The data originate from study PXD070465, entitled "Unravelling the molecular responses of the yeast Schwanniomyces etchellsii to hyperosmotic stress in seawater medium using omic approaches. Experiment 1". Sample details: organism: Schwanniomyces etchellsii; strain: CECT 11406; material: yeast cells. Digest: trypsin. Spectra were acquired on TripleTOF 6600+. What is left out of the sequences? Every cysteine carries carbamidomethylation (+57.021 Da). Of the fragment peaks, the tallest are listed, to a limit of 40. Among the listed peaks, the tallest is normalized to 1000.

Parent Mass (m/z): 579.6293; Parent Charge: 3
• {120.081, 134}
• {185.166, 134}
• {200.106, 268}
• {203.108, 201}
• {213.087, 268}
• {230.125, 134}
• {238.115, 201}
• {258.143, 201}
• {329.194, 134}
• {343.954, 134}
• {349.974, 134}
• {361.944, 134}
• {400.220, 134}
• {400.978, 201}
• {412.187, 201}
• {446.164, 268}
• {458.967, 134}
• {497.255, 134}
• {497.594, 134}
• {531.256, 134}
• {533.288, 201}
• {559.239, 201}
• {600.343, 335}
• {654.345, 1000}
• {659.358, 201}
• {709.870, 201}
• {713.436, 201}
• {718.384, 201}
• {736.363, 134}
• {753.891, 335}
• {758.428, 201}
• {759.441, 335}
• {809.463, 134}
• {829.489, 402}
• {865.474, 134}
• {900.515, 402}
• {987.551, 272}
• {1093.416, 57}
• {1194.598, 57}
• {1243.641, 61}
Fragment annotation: 120.081 is immonium F, 213.087 is b2-H2O, 258.143 is y2-NH3, 412.187 is b4-H2O, 533.288 is y9++, 654.345 is y11++, 709.870 is y12-NH3++, 753.891 is y13++, 865.474 is y7, 1194.598 is y10
Putative peptide: ETAQLEAESFDLKQK
Confidence in the match: fairly confident
Chemical formula: C75H121N19O28; Precursor mass error: +1.9 ppm; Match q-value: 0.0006; Observed mass: 1735.866 Da; Order not fixed by the main ion series: E1-T2, A3-Q4, A7-E8, S9-K15